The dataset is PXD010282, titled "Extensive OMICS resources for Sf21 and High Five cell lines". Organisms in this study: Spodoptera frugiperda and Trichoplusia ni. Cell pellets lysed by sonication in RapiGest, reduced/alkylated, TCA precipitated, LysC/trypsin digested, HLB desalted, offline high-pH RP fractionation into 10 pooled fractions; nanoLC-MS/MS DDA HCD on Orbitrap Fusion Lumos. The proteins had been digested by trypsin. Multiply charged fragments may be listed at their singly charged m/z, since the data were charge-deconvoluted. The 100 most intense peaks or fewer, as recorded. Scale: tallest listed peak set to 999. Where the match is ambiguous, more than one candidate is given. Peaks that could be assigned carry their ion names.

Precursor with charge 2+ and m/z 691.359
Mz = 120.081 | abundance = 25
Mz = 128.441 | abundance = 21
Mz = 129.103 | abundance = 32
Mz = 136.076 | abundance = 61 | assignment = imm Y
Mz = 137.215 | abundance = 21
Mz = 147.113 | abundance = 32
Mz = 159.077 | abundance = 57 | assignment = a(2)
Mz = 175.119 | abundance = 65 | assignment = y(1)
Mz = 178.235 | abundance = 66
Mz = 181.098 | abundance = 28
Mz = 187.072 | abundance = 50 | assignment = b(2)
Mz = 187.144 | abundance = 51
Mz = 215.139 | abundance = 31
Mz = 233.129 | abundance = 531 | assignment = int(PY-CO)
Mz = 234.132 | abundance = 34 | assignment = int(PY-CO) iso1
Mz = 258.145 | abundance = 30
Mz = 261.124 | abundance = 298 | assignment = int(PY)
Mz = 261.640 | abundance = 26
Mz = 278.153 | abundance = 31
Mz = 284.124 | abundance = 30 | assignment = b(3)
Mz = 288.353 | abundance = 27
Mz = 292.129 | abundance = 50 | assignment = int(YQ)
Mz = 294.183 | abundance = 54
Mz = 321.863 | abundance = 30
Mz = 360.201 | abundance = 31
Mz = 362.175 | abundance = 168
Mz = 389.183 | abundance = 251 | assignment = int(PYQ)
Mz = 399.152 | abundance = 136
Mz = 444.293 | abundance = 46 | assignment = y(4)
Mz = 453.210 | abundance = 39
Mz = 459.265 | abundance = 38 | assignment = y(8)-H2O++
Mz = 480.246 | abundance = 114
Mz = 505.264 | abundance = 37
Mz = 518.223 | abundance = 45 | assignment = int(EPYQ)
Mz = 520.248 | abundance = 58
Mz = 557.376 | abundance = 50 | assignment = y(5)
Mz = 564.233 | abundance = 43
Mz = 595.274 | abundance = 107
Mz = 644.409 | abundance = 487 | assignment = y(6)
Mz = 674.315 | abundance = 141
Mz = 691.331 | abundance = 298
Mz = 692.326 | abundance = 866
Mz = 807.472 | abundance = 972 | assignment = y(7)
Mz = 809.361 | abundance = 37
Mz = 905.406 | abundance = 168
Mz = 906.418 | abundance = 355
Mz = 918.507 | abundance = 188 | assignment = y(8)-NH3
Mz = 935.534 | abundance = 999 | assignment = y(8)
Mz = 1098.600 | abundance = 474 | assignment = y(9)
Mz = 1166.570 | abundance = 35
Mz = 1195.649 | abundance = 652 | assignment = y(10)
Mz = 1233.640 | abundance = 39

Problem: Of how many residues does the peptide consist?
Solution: Length: 12 residues.

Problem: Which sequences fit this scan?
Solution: GEPYQYSLAVVR
Certainty: almost certain
Other possibilities: none found

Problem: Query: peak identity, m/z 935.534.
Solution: The peak at m/z 935.534 comes from y(8), that is, the last 8 residues (QYSLAVVR), charge 1+.

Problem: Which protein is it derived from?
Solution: Melanotransferrin (LOC113495295, A0A7E5VN77, Trichoplusia ni), residues 127 to 138.